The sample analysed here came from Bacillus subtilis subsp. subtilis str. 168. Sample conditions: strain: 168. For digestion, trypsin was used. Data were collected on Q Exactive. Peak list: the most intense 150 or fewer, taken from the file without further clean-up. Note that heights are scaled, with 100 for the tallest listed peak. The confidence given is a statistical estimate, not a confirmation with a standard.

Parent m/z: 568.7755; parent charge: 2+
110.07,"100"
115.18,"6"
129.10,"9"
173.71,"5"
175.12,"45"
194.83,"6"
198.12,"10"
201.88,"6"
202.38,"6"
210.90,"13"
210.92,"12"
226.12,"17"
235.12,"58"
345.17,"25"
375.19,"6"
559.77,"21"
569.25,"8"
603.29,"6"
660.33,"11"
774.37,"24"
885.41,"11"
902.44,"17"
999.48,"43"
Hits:
1. HPQNGVEAER: confident
Monoisotopic mass: 1135.5370 Da | Share of listed intensity explained: 83% | Source protein: Putative formate dehydrogenase YrhE (yrhE, Q795Y4) | Protein positions: 959-968 | Protein's organism: Bacillus subtilis | Observed mass: 1135.536 Da
Fragment matches: 110.07 imm. H | 175.12 y1 | 198.12 int(PQ-CO) | 226.12 int(PQ) | 235.12 b2 | 345.17 b3-H2O | 375.19 y3 | 559.77 prec-H2O 2+ | 660.33 y6 | 774.37 y7 | 885.41 y8-NH3 | 902.44 y8 | 999.48 y9